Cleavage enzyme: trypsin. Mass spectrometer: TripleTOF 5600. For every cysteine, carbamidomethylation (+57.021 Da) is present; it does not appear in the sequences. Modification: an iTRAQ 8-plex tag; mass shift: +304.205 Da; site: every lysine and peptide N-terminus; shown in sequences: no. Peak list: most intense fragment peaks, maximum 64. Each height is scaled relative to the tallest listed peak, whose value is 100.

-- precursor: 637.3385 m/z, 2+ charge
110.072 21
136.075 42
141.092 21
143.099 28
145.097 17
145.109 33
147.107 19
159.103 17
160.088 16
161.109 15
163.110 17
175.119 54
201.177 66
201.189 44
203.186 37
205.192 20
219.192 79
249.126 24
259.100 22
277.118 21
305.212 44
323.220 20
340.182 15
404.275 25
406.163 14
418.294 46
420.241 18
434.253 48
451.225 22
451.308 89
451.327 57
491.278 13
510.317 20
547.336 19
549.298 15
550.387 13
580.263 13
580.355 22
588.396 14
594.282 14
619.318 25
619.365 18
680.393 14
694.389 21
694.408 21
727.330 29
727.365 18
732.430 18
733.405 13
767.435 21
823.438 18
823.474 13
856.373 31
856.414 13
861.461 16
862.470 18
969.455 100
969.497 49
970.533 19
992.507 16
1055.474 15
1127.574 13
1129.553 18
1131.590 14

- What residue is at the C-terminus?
  R (arginine).

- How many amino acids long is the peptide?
  The peptide has 7 residues.

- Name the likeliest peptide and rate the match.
  LEFEFER
Certainty: very strong, 99%

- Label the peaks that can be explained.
  175.119 -> y1, 305.212 -> tag ion, 418.294 -> b1, 451.225 -> y3, 547.336 -> b2, 580.263 -> y4, 694.408 -> b3, 727.330 -> y5, 823.438 -> b4, 856.373 -> y6, 970.533 -> b5

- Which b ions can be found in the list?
  b1, b2, b3, b4 and b5.

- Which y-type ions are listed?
  y1, y3, y4, y5 and y6.

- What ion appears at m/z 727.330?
  Ion y5 is the peak at m/z 727.330: the last 5 residues (FEFER), charge 1+.

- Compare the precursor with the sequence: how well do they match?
  The calculated m/z comes out at 637.3401, for an error of -2.6 ppm.